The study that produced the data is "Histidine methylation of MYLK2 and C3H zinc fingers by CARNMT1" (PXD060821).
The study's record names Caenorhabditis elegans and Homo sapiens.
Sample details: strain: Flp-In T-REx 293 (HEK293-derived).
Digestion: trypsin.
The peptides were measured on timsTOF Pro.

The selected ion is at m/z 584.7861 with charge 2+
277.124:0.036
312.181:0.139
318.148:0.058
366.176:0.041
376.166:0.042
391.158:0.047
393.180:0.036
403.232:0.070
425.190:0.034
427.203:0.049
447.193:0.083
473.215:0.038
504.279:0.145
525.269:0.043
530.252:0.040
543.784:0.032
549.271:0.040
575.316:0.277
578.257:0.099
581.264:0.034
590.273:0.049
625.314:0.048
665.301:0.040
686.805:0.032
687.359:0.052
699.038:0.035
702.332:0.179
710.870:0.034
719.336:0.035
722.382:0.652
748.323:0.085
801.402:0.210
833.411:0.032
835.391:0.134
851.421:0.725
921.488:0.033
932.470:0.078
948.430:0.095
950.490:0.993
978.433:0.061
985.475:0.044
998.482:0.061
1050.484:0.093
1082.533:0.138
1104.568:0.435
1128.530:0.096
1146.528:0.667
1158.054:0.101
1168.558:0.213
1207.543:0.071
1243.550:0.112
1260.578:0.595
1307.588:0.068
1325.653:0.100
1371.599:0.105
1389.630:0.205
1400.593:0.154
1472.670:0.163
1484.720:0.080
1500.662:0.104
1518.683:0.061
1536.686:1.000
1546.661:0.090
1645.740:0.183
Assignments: 403.232: y3 | 504.279: y4 | 575.316: y5 | 722.382: y6 | 851.421: y7 | 950.490: y8 | 549.271: y9 2+ | 318.148: b3 | 447.193: b4 | 665.301: b6 | 833.411: y7-H2O | 932.470: y8-H2O | 748.323: b7-H2O
Peptide call: AM(ox)VEFATLDR
Probability: 99%
Runners-up: none close
Mods: oxidation on M2
Chemical formula: C50H81N13O17S
Matched intensity: 33%
Cleavages seen: 7 of 9
Measured neutral mass: 1167.558 Da
Residues whose order the peaks leave open: L8-R10
Likely also present: NVFENPTM(ox)VQFDHR, charge 3, m/z 583.94; its peaks: 312.181: y2 | 427.203: y3 | 702.332: y5 | 801.402: y6 | 1260.578: y10 | 1389.630: y11 | 1536.686: y12